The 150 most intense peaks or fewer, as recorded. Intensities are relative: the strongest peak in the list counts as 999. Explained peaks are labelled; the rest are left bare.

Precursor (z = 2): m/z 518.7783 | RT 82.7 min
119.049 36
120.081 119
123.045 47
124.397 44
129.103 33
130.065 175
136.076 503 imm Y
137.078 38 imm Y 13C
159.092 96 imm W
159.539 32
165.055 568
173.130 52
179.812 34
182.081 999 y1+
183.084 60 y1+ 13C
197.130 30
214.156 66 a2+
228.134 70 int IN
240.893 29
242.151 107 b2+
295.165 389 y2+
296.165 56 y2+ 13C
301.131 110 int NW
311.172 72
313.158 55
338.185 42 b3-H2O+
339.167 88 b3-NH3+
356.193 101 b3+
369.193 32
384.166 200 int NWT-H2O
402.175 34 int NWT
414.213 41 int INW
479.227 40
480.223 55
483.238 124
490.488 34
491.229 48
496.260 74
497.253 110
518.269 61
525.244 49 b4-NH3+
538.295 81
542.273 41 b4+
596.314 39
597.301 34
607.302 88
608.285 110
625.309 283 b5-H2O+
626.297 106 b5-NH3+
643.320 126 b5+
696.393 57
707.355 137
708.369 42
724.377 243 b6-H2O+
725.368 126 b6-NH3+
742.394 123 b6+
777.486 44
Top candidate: QINWTVLY
Confidence: confident, 99%
Lower-ranked matches: none found
Modifications: none | Monoisotopic mass: 1035.5389 Da | Explained intensity: 62% | Cleavages seen: 6 of 7 | From protein: Large ribosomal subunit protein eL24 (Rpl24, Q8BP67) | Neutral mass: 1035.542 Da | Peptide ends: one end was not made by the enzyme | Order taken from the database: Q1-I2

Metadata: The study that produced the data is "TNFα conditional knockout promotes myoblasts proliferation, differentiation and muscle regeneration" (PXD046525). Source organism: Mus musculus. Sample details: material: primary myoblasts; genotype: floxed control (Tnf flox); time: 2 days differentiation; extract: nuclear protein fraction. Enzyme: trypsin. The spectra come from Orbitrap Exploris 480, and fragmentation was by HCD.